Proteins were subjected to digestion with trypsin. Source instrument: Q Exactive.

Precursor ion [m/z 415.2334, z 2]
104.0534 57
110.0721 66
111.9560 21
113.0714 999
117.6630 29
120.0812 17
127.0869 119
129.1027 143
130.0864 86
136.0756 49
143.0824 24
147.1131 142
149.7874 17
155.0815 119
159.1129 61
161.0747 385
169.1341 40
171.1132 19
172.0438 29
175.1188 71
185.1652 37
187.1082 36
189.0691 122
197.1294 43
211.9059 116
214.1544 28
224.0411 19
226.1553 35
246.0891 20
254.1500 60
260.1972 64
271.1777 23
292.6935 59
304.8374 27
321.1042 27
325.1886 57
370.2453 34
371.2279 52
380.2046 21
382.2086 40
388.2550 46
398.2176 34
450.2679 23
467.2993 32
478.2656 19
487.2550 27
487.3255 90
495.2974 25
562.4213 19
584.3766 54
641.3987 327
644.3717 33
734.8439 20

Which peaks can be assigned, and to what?
y1 +K 147.1131, y2 +I 260.1972, y3 +Q 388.2550, y4 +V 487.3255, y5 +P 584.3766, y5^2+ 292.6935, y6 +G 641.3987, b2 +GM 189.0691, b3 +G 246.0891, y1-18 129.1027, y1-17 130.0864, y3-18 370.2453, y3-17 371.2279, a2 161.0747, int. GPV 254.1500, int. PVQ 325.1886, int. GPVQ 382.2086, Imm-M 104.0534

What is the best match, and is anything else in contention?
GMGPVQIK
Confidence in the match: secure

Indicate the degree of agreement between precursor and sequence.
Theoretical m/z 415.2337; mass error -0.6 ppm.

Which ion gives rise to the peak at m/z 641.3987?
For m/z 641.3987, the assignment is y6: the last 6 residues (GPVQIK), charge 1+.

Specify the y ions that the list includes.
y1, y2, y3, y4, y5 and y6.